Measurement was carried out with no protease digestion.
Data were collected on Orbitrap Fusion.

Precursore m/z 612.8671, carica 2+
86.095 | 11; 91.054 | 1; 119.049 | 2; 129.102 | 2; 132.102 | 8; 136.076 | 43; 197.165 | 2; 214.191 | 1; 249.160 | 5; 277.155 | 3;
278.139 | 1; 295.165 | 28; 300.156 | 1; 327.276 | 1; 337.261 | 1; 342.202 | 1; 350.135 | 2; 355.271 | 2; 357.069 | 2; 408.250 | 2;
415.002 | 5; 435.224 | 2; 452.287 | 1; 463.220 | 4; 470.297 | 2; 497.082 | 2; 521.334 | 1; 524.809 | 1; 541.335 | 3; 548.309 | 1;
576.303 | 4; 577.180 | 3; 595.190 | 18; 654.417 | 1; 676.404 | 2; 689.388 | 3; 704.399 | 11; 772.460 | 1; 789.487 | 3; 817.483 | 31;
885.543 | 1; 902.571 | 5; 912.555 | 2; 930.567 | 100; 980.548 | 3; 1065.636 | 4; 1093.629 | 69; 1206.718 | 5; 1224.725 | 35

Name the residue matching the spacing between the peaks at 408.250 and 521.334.
Subtraction gives 113.084, which matches the residue mass of leucine or isoleucine (L/I) (113.084).

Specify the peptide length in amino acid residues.
10 residues in total.

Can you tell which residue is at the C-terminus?
Leucine or isoleucine, symbol L/I.

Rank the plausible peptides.
KLLDAYLLYI
Reliability: 0.99

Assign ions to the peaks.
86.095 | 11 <imm. L/I>; 91.054 | 1 <?>; 119.049 | 2 <?>; 129.102 | 2 <?>; 132.102 | 8 <y1>; 136.076 | 43 <imm. Y>; 197.165 | 2 <?>; 214.191 | 1 <a2>; 249.160 | 5 <?>; 277.155 | 3 <y2-H2O>;
278.139 | 1 <?>; 295.165 | 28 <y2>; 300.156 | 1 <int LDA>; 327.276 | 1 <a3>; 337.261 | 1 <b3-H2O>; 342.202 | 1 <int LLD>; 350.135 | 2 <int DAY>; 355.271 | 2 <b3>; 357.069 | 2 <?>; 408.250 | 2 <y3>;
415.002 | 5 <?>; 435.224 | 2 <?>; 452.287 | 1 <b4-H2O>; 463.220 | 4 <int LDAY>; 470.297 | 2 <b4>; 497.082 | 2 <?>; 521.334 | 1 <y4>; 524.809 | 1 <?>; 541.335 | 3 <b5>; 548.309 | 1 <?>;
576.303 | 4 <?>; 577.180 | 3 <?>; 595.190 | 18 <?>; 654.417 | 1 <?>; 676.404 | 2 <a6>; 689.388 | 3 <?>; 704.399 | 11 <b6>; 772.460 | 1 <?>; 789.487 | 3 <a7>; 817.483 | 31 <b7>;
885.543 | 1 <?>; 902.571 | 5 <a8>; 912.555 | 2 <b8-H2O>; 930.567 | 100 <b8>; 980.548 | 3 <?>; 1065.636 | 4 <a9>; 1093.629 | 69 <b9>; 1206.718 | 5 <?>; 1224.725 | 35 <precursor>

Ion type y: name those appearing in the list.
y1, y2, y3 and y4.